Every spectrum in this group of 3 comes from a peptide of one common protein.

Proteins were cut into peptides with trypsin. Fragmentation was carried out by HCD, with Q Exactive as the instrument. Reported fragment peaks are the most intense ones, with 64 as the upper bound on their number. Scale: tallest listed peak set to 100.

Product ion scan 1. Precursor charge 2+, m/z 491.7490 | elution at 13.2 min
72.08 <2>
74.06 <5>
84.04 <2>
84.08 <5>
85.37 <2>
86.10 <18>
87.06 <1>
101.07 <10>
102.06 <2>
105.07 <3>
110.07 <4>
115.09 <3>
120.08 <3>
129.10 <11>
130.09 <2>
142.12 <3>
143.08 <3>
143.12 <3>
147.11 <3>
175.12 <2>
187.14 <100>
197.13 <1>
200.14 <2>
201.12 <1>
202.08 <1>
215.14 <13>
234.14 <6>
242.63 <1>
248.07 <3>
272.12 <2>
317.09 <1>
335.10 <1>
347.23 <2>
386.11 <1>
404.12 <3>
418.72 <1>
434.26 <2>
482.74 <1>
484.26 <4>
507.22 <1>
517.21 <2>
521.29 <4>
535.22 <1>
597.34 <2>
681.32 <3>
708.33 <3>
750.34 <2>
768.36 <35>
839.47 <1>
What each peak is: 147.11 [y1 +K] | 234.14 [y2 +S] | 347.23 [y3 +L] | 434.26 [y4 +S] | 521.29 [y5 +S] | 681.32 [y6 +C[Carbamidomethyl]] | 768.36 [y7 +S] | 215.14 [b2 +TI] | 129.10 [y1-H2O] | 130.09 [y1-NH3] | 750.34 [y7-H2O] | 197.13 [b2-H2O] | 74.06 [a1] | 187.14 [a2] | 482.74 [parent-H2O^2] | 201.12 [IS internal] | 248.07 [SC[Carbamidomethyl] internal] | 317.09 [SC[Carbamidomethyl]S-H2O internal] | 335.10 [SC[Carbamidomethyl]S internal] | 84.08 [imm(K-NH3)] | 86.10 [imm(L/I)]
Top hit: TISC[Carbamidomethyl]SSLSK
Confidence in the match: high, 99%
Alternatives: none found

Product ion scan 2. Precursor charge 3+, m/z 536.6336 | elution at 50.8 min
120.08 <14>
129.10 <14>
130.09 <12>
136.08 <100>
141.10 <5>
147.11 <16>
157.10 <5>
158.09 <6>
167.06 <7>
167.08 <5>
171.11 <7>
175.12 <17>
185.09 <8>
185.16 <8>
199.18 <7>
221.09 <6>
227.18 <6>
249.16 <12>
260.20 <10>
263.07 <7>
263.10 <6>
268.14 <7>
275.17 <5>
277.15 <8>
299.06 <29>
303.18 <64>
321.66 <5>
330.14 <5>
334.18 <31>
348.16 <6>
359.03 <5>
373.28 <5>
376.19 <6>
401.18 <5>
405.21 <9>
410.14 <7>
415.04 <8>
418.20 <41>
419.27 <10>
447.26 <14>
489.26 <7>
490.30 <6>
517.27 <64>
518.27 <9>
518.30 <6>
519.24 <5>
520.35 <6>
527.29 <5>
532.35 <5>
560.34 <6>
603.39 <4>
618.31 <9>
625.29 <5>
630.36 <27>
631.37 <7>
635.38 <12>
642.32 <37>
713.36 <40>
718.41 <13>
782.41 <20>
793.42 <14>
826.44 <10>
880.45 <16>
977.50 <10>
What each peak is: 175.12 [y1 +R] | 303.18 [y3 +GA] | 418.20 [y4 +D] | 517.27 [y5 +V] | 630.36 [y6 +I] | 793.42 [y7 +Y] | 880.45 [y8 +S] | 977.50 [y9 +P] | 489.26 [y9^2] | 171.11 [b2 +LG] | 334.18 [b3 +Y] | 447.26 [b4 +L] | 560.34 [b5 +I] | 158.09 [y1-NH3] | 401.18 [y4-NH3] | 419.27 [a4] | 532.35 [a5] | 157.10 [PS-CO internal] | 167.08 [PS-H2O internal] | 185.09 [PS internal] | 199.18 [LI-CO internal] | 221.09 [GY internal] | 227.18 [LI internal] | 249.16 [YL-CO internal] | 277.15 [YL internal] | 330.14 [PSY-H2O internal] | 348.16 [PSY internal] | 136.08 [imm(Y)]
Top hit: LGYLIAPSYIVDGAR
Confidence in the match: high, 99%
Alternatives: none found

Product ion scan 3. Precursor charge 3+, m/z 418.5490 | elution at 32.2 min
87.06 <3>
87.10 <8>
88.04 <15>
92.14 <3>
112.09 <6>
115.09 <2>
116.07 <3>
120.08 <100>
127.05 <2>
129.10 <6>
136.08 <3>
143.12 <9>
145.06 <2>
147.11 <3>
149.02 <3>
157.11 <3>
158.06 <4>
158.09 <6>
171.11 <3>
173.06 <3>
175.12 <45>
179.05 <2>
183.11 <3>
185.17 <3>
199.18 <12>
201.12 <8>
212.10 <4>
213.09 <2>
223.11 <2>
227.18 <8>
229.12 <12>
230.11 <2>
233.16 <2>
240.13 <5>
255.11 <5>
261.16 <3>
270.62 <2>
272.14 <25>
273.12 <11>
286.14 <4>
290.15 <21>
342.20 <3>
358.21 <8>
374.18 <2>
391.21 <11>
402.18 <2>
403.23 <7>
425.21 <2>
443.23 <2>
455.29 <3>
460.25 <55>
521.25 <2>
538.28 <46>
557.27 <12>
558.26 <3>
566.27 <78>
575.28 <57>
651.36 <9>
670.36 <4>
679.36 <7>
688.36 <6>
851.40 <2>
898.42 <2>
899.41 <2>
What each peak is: 175.12 [y1 +R] | 290.15 [y2 +D] | 403.23 [y3 +L] | 460.25 [y4 +G] | 575.28 [y5 +D] | 688.36 [y6 +L] | 272.14 [b2 +RD] | 566.27 [b4 +FF] | 679.36 [b5 +L] | 851.40 [b7 +DG] | 157.11 [y1-H2O] | 158.09 [y1-NH3] | 273.12 [y2-NH3] | 443.23 [y4-NH3] | 557.27 [y5-H2O] | 558.26 [y5-NH3] | 670.36 [y6-H2O] | 255.11 [b2-NH3] | 402.18 [b3-NH3] | 391.21 [a3] | 538.28 [a4] | 651.36 [a5] | 143.12 [GL-CO internal] | 145.06 [DG-CO internal] | 171.11 [GL internal] | 173.06 [DG internal] | 201.12 [LD-CO internal] | 229.12 [LD internal] | 286.14 [LDG internal] | 88.04 [imm(D)] | 112.09 [imm(R-NH3)] | 120.08 [imm(F)]
Top hit: RDFFLDGLDR
Confidence in the match: high, 99%
Alternatives: none found

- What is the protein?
  Aminotransferase (Cthe_2793, A3DJ63, Acetivibrio thermocellus).

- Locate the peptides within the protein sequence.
  TISCSSLSK (224-232), LGYLIAPSYIVDGAR (241-255), RDFFLDGLDR (295-304).

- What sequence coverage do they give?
  The peptides include 34 of the 390 residues of the protein (9%).